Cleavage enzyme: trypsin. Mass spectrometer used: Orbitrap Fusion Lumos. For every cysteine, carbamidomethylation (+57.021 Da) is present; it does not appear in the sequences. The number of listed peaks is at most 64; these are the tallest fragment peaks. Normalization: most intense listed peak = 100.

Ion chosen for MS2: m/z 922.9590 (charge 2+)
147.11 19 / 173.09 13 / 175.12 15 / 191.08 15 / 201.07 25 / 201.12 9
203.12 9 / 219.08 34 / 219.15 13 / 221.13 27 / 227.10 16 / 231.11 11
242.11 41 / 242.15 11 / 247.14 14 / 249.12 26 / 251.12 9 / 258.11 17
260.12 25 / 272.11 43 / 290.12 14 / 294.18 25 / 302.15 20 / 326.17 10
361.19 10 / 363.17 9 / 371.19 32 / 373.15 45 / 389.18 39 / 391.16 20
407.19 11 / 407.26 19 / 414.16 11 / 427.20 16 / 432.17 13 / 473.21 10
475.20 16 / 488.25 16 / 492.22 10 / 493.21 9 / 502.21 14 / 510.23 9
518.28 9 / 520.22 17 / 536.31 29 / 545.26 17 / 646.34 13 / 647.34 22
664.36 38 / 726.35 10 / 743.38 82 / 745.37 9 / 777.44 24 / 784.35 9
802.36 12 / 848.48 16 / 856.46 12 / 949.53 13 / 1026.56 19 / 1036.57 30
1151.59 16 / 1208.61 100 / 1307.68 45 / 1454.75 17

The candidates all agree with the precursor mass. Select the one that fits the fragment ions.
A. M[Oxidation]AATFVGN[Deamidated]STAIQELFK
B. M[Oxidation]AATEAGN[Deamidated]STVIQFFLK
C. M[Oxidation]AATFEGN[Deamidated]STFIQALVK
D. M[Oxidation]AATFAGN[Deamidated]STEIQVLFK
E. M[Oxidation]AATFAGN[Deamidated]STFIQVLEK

A, peptide M[Oxidation]AATFVGN[Deamidated]STAIQELFK. Matched b and y fragment ions: 16 for A, 6 for B, 6 for C, 8 for D and 6 for E.

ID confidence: high, 99%
Peak identities: y1 at 147.11 | AT internal at 173.09 | a2 at 191.08 | b2-H2O at 201.07 | b2 at 219.08 | FV-CO internal at 219.15 | TF-CO internal at 221.13 | TF-H2O internal at 231.11 | STA-H2O internal at 242.11 | IQ internal at 242.15 | FV internal at 247.14 | TF internal at 249.12 | QE internal at 258.11 | STA internal at 260.12 | b3-H2O at 272.11 | b3 at 290.12 | y2 at 294.18 | a4 at 363.17 | b4-H2O at 373.15 | b4 at 391.16 | y3 at 407.26 | b5-H2O at 520.22 | y4 at 536.31 | y5-NH3 at 647.34 | y5 at 664.36 | y6 at 777.44 | y7 at 848.48 | y8 at 949.53 | y9 at 1036.57 | y10 at 1151.59 | y11 at 1208.61 | y12 at 1307.68 | y13 at 1454.75